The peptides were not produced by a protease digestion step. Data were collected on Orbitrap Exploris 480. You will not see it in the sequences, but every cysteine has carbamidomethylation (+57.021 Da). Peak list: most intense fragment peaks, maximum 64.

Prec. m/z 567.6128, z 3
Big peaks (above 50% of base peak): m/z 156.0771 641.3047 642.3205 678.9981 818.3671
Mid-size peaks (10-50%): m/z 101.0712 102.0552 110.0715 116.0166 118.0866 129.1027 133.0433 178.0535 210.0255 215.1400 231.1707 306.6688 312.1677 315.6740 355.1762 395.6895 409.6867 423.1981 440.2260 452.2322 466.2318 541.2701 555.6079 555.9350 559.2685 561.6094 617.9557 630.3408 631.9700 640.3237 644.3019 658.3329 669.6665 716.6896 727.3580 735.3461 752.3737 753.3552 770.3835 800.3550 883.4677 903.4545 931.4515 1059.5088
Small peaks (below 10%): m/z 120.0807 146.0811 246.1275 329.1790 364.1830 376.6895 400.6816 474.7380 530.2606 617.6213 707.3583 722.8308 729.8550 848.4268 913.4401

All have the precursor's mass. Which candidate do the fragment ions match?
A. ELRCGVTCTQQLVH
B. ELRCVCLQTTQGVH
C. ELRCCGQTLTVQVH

Choose B, ELRCVCLQTTQGVH. Matched b and y ions per candidate: 3 for A, 16 for B and 3 for C.

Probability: 0.99
Annotated peaks:
| m/z | ion |
|---|---|
| 156.08 | y1 |
| 312.17 | y3 |
| 440.23 | y4 |
| 541.27 | y5 |
| 642.32 | y6 |
| 770.38 | y7 |
| 883.47 | y8 |
| 729.86 | y12²⁺ |
| 559.27 | b4 |
| 658.33 | b5 |
| 818.37 | b6 |
| 409.69 | b6²⁺ |
| 931.45 | b7 |
| 466.23 | b7²⁺ |
| 1059.51 | b8 |
| 530.26 | b8²⁺ |
| 423.20 | y4-NH3 |
| 752.37 | y7-H2O |
| 753.36 | y7-NH3 |
| 376.69 | y7-H2O²⁺ |
| 640.32 | b5-H2O |
| 641.30 | b5-NH3 |
| 800.36 | b6-H2O |
| 400.68 | b6-H2O²⁺ |
| 913.44 | b7-H2O |
| 102.06 | a1 |
| 215.14 | a2 |
| 630.34 | a5 |
| 903.45 | a7 |
| 561.61 | precursor-H2O³⁺ |
| 101.07 | Q immonium |
| 110.07 | H immonium |
| 133.04 | C(cam) immonium |